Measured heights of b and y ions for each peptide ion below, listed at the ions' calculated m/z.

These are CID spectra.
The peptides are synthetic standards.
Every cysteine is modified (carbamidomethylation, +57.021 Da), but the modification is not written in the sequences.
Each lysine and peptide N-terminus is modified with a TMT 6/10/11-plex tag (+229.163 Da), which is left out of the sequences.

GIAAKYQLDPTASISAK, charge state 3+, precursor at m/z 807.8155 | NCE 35
709.924 = 100 = b(9)²⁺, 1003.599 = 53 = y(8), 595.869 = 11 = b(7)²⁺,
534.345 = 7 = y(3), 652.411 = 6 = b(8)²⁺, 734.461 = 5 = y(5),
1011.585 = 4 = y(15)²⁺, 1118.625 = 4 = y(9), 376.276 = 3 = y(1),
531.839 = 3 = b(6)²⁺, 647.429 = 3 = y(4), 400.276 = 2 = b(2),
447.313 = 2 = y(2), 450.308 = 2 = b(5)²⁺, 844.493 = 2 = b(12)²⁺,
888.009 = 2 = b(13)²⁺, 944.551 = 2 = b(14)²⁺, 976.067 = 2 = y(14)²⁺,
988.067 = 2 = b(15)²⁺, 1418.841 = 2 = b(9), 471.313 = 1 = b(3),
906.546 = 1 = y(7), 1231.710 = 1 = y(10)

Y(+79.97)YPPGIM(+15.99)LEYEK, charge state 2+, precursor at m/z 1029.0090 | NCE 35
636.263 = 100 = b(2), 1421.755 = 91 = y(10), 473.200 = 52 = b(1),
376.276 = 47 = y(1), 1000.474 = 44 = b(6), 668.382 = 34 = y(3),
1681.742 = 24 = b(11), 1389.636 = 19 = b(9), 910.508 = 18 = y(5),
1057.544 = 18 = y(6), 1584.818 = 18 = y(11), 1324.702 = 17 = y(9),
797.424 = 16 = y(4), 1260.594 = 15 = b(8), 711.381 = 14 = y(10)²⁺,
733.316 = 13 = b(3), 505.318 = 12 = y(2), 887.390 = 11 = b(5),
1147.510 = 9 = b(7), 1227.649 = 9 = y(8), 1552.700 = 6 = b(10),
1170.628 = 5 = y(7), 792.913 = 4 = y(11)²⁺, 662.855 = 3 = y(9)²⁺,
830.369 = 3 = b(4), 585.818 = 2 = y(7)²⁺, 529.276 = 1 = y(6)²⁺

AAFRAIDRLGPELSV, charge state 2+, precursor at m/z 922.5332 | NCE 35
974.562 = 100 = b(7), 870.504 = 98 = y(8), 763.936 = 45 = b(12)²⁺,
863.994 = 31 = b(14)²⁺, 820.478 = 9 = b(13)²⁺, 1169.652 = 8 = y(11),
650.888 = 6 = b(10)²⁺, 675.414 = 6 = b(4), 487.785 = 5 = b(7)²⁺,
699.414 = 5 = b(11)²⁺, 859.535 = 5 = b(6), 772.433 = 4 = y(14)²⁺,
519.313 = 3 = b(3), 544.298 = 3 = y(5), 565.835 = 3 = b(8)²⁺,
746.451 = 3 = b(5), 1098.615 = 3 = y(10), 301.207 = 2 = b(1),
372.244 = 2 = b(2), 622.377 = 2 = b(9)²⁺, 714.403 = 2 = y(7),
985.531 = 2 = y(9), 1526.864 = 2 = b(12), 1130.663 = 1 = b(8)

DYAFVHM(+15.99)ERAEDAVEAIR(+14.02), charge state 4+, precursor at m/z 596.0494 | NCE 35
570.598 = 100 = b(12)³⁺, 778.878 = 71 = y(13)²⁺, 710.348 = 51 = y(12)²⁺,
726.366 = 50 = b(4), 519.588 = 48 = y(13)³⁺, 502.298 = 47 = y(4),
579.298 = 45 = b(3), 825.434 = 45 = b(5), 890.912 = 41 = b(13)²⁺,
672.404 = 34 = y(6), 555.268 = 30 = b(7)²⁺, 481.750 = 28 = b(6)²⁺,
532.256 = 24 = b(11)³⁺, 670.314 = 23 = b(15)³⁺, 627.300 = 22 = b(14)³⁺,
636.831 = 20 = y(11)²⁺, 373.256 = 18 = y(3), 552.611 = 16 = y(14)³⁺,
828.412 = 14 = y(14)²⁺, 679.667 = 10 = y(17)³⁺, 693.993 = 10 = b(16)³⁺,
465.562 = 9 = b(9)³⁺, 797.880 = 9 = b(11)²⁺, 855.393 = 9 = b(12)²⁺,
940.446 = 9 = b(14)²⁺, 787.431 = 8 = y(7), 572.309 = 7 = y(10)²⁺,
601.367 = 7 = y(5), 345.197 = 6 = b(1), 489.241 = 6 = b(10)³⁺,
508.260 = 6 = b(2), 189.135 = 5 = y(1), 901.946 = 5 = y(15)²⁺,
1040.486 = 4 = b(16)²⁺, 301.187 = 3 = y(5)²⁺, 302.219 = 3 = y(2),
697.840 = 3 = b(9)²⁺, 731.688 = 3 = b(17)³⁺, 733.358 = 3 = b(10)²⁺,
458.740 = 2 = y(8)²⁺, 987.511 = 2 = y(9), 1004.967 = 2 = b(15)²⁺,
394.219 = 1 = y(7)²⁺, 619.789 = 1 = b(8)²⁺

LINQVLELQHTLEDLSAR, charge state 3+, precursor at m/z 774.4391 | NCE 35
938.523 = 100 = b(14)²⁺, 904.473 = 76 = y(8), 1041.532 = 70 = y(9),
446.272 = 56 = y(4), 1039.635 = 49 = b(7), 759.946 = 46 = b(11)²⁺,
709.422 = 44 = b(10)²⁺, 797.508 = 43 = b(5), 803.426 = 42 = y(7),
698.440 = 41 = b(4), 1152.719 = 37 = b(8), 1280.778 = 37 = b(9),
762.904 = 35 = y(13)²⁺, 910.592 = 28 = b(6), 690.342 = 25 = y(6),
1169.591 = 24 = y(10), 521.270 = 22 = y(9)²⁺, 881.009 = 22 = b(13)²⁺,
561.299 = 20 = y(5), 641.841 = 16 = y(11)²⁺, 1282.675 = 11 = y(11),
1038.581 = 9 = b(16)²⁺, 456.338 = 8 = b(2), 706.362 = 8 = y(12)²⁺,
990.031 = 8 = y(17)²⁺, 570.381 = 6 = b(3), 816.488 = 6 = b(12)²⁺,
995.065 = 6 = b(15)²⁺, 1411.718 = 6 = y(12), 333.188 = 5 = y(3),
343.254 = 5 = b(1), 1074.099 = 5 = b(17)²⁺, 1524.802 = 5 = y(13),
585.299 = 4 = y(10)²⁺, 933.489 = 4 = y(16)²⁺, 246.156 = 1 = y(2),
1417.836 = 1 = b(10)